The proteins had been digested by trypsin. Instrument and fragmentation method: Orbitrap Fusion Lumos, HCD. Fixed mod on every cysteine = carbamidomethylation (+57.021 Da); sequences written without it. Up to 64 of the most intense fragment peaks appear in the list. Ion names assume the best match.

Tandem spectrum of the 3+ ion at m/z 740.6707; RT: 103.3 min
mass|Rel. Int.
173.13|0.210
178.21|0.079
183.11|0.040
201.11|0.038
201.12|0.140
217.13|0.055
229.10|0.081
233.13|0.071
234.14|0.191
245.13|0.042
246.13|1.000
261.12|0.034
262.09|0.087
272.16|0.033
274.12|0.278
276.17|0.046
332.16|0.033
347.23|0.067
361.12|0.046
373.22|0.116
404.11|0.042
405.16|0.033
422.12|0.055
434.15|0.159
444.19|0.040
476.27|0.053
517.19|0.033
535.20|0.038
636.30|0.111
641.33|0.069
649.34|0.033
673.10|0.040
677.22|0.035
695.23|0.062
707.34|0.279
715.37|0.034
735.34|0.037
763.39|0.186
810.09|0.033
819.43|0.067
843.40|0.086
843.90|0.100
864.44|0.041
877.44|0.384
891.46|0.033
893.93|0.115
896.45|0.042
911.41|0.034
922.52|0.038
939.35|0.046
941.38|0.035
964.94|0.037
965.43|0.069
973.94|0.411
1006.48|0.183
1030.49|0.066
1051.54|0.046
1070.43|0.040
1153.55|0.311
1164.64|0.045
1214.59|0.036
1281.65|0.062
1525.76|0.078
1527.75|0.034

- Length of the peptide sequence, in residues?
  Residue count: 18.

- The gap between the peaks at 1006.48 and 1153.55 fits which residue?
  Gap: 147.07 | Match: phenylalanine (F) | Residue mass: 147.07

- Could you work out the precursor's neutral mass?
  M = (m/z − 1.00728) × 3 = 2218.990 Da.

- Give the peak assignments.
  [(234.14, "y2 +SK"), (347.23, "y3 +I"), (476.27, "y4 +E"), (636.30, "y5 +C"), (707.34, "y6 +A"), (877.44, "y8 +GI"), (1006.48, "y9 +E"), (1153.55, "y10 +F"), (1281.65, "y11 +K"), (641.33, "y11++"), (1525.76, "y13 +PF"), (763.39, "y13++"), (843.40, "y14++ +C"), (893.93, "y15++ +T"), (973.94, "y16++ +C"), (1030.49, "y17++ +L"), (274.12, "b2 +CL"), (434.15, "b3 +C"), (535.20, "b4 +T"), (695.23, "b5 +C"), (939.35, "b7 +PF"), (964.94, "y16-H2O++"), (965.43, "y16-NH3++"), (517.19, "b4-H2O"), (677.22, "b5-H2O"), (246.13, "a2"), (173.13, "int(IS-CO)"), (183.11, "int(IS-H2O)"), (201.12, "int(IS)"), (217.13, "int(PF-CO)"), (245.13, "int(PF)"), (262.09, "int(CT)"), (276.17, "int(FK)"), (361.12, "int(ACE)"), (373.22, "int(PFK)"), (404.11, "int(CTC-H2O)"), (405.16, "int(CPF)"), (422.12, "int(CTC)"), (649.34, "int(PFKFE)"), (843.90, "y14++ 13C")]

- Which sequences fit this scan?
  1. CLCTCPFKFEGIACEISK	99%

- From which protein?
  Complement component C9 (C9, F7GRY2), residues 528 to 545.

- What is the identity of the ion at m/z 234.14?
  The peak at m/z 234.14 is assigned to y2, which represents the last 2 residues (SK), charge 1+.